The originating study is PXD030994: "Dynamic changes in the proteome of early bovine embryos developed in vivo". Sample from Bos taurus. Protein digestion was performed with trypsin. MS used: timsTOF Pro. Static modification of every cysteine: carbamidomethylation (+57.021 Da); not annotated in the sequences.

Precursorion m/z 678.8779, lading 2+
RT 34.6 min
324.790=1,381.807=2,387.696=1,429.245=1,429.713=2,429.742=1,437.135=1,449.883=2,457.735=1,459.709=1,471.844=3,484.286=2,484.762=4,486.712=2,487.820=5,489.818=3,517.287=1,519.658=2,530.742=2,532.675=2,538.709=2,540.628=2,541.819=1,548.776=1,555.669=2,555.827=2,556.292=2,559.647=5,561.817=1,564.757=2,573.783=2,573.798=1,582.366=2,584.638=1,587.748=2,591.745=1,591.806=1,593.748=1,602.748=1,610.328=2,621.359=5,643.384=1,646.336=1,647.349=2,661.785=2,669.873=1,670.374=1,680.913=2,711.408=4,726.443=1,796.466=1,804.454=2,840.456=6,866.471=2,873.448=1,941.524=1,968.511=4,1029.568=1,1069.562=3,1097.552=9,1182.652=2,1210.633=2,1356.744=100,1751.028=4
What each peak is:
y6++ 387.70
b4+ 484.29
b8++ 484.76
y4+ 517.29
y10++ 621.36
y5+ 646.34
prec-H2O++ 669.87
prec-H2O++ iso1 670.37
b6+ 711.41
b7+ 840.46
y7+ 873.45
b8+ 968.51
y8+ 1029.57
a9+ 1069.56
b9+ 1097.55
b10+ 1210.63
prec+ 1356.74
Potential peptides:
1. DVLRVQEQELK, 0.99
Molecular formula: C58H101N17O20
Error: +0.3 ppm
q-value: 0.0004
Protein's organism: Bos taurus
Neutral mass: 1355.741 Da
Residues whose order the peaks leave open: V2-L3